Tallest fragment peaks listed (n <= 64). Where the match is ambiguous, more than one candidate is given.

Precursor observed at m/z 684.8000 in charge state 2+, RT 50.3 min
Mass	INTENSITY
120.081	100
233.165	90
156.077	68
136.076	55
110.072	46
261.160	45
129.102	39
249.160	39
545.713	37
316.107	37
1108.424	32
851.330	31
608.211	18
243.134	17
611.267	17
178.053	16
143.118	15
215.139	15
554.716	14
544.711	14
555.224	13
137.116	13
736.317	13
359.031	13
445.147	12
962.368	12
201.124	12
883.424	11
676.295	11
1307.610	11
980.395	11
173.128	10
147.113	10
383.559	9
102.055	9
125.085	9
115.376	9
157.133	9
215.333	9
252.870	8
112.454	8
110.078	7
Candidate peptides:
1. FLQ[Deamidated]QDKYEC[Carbamidomethyl]H: 75%
2. FLQQ[Deamidated]DKYEC[Carbamidomethyl]H: 20%
The site of the modification is ambiguous.
Protein match: HLA class II histocompatibility antigen, DR beta 5 chain (HLA-DRB5, Q30154)
Position in protein: 36-45
Organism: Homo sapiens
Observed mass: 1367.585 Da
Fragment matches for the leading candidate: 102.055 = imm E; 110.072 = imm H; 120.081 = imm F; 136.076 = imm Y; 156.077 = y1; 215.139 = int(LQ[Deamidated]-CO); 233.165 = a2; 243.134 = int(LQ[Deamidated]); 261.160 = b2; 316.107 = y2; 445.147 = y3; 545.713 = y8-H2O++; 554.716 = y8++; 608.211 = y4; 611.267 = y9++; 676.295 = prec-NH3++; 736.317 = y5; 851.330 = y6; 962.368 = y7-NH3; 1108.424 = y8

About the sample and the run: The analysed material came from Homo sapiens. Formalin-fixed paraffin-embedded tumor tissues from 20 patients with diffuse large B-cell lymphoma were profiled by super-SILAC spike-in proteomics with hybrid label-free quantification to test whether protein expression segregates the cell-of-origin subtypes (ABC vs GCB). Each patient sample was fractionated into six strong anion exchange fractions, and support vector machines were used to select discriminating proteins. Fragment ions were generated by HCD.